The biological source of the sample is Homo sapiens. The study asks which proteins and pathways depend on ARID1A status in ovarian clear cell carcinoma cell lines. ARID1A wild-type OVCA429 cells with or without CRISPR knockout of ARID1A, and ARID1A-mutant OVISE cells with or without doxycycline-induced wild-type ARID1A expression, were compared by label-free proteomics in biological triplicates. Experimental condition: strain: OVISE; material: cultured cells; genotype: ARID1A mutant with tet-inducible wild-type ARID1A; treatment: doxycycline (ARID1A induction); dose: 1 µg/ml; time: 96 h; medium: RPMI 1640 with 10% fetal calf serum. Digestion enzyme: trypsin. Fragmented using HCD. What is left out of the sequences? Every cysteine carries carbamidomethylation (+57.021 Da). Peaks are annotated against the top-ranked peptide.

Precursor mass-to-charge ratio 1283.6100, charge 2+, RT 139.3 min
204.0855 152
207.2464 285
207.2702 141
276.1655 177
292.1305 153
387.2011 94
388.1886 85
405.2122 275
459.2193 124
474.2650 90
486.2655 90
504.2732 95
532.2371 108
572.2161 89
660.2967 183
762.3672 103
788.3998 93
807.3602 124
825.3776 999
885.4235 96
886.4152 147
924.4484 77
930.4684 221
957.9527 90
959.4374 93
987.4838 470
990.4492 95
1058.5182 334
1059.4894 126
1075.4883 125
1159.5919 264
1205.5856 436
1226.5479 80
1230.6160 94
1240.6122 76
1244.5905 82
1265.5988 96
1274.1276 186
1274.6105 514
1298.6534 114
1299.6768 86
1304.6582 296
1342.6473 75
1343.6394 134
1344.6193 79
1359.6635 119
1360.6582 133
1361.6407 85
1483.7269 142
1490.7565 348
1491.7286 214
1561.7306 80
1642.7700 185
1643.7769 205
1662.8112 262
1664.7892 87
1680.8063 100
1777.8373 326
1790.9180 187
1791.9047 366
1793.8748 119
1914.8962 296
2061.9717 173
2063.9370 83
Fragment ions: y2 at 276.1655; y7 at 762.3672; y9 at 930.4684; y10 at 987.4838; y11 at 1058.5182; y12 at 1205.5856; y13 at 1304.6582; y15 at 1490.7565; y17 at 1662.8112; y18 at 1777.8373; y19 at 1914.8962; y19^2 at 957.9527; b2 at 292.1305; b3 at 405.2122; b4 at 504.2732; b6 at 788.3998; b9 at 1075.4883; b12 at 1360.6582; b20 at 2061.9717; b3-18 at 387.2011; b3-17 at 388.1886; b4-18 at 486.2655; b7-18 at 885.4235; b7-17 at 886.4152; b12-18 at 1342.6473; b12-17 at 1343.6394; b14-17 at 1561.7306; p-18^2 at 1274.1276; p-17^2 at 1274.6105
Ranked matches: {"QYLVFHDGDSVVFAGPAGNSVETR selected as M+1": "probable, 90%"}
Theoretical neutral mass: 2564.2296 Da; Matched intensity: 52%; Source protein: Acylamino-acid-releasing enzyme (APEH, P13798); Location: 66-89; Protein's organism: Homo sapiens; Measured neutral mass: 2565.205 Da (M+1 peak); Order not shown by the fragments: Q1-Y2, G8-D9, S10-V11, P16-A17, G18-S20, V21-E22, T23-R24